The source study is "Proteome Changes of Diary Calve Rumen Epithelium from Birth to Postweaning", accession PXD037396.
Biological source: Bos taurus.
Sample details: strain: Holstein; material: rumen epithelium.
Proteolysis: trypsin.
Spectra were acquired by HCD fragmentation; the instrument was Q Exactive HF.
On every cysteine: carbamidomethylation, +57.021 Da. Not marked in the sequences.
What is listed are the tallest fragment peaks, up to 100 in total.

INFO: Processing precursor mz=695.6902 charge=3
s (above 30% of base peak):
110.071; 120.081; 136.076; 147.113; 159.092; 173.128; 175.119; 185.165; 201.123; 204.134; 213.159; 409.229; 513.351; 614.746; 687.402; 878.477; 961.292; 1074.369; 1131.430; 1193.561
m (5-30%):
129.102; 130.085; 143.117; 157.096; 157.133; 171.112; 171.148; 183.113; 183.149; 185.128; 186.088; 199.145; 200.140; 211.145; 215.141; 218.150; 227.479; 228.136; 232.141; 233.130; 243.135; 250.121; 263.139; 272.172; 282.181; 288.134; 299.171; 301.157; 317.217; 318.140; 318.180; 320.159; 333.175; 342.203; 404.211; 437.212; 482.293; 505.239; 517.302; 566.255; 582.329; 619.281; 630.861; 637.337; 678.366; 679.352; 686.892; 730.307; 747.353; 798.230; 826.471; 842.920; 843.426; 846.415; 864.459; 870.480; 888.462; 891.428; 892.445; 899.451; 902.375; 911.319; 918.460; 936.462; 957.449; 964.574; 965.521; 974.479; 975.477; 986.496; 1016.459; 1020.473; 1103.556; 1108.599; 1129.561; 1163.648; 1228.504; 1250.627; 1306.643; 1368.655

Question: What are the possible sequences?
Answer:
- SIVNLDEGALVQVQNWDGK (confidence 99%)

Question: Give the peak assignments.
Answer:
| m/z | ion |
|---|---|
| 159.092 | W immonium |
| 173.128 | a2 |
| 201.123 | b2 |
| 204.134 | y2 |
| 147.113 | y1 |
| 129.102 | y1-H2O |
| 301.157 | y3-H2O |
| 282.181 | b3-H2O |
| 183.113 | b2-H2O |
| 846.415 | y7 |
| 957.449 | y8-NH3 |
| 130.085 | y1-NH3 |
| 747.353 | y6 |
| 974.479 | y8 |
| 619.281 | y5 |
| 899.451 | b9 |
| 505.239 | y4 |
| 730.307 | y6-NH3 |

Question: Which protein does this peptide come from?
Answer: Fatty acid-binding protein, adipocyte (FABP4, P48035), residues 83 to 101.

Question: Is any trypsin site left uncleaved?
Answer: Missed sites: 0.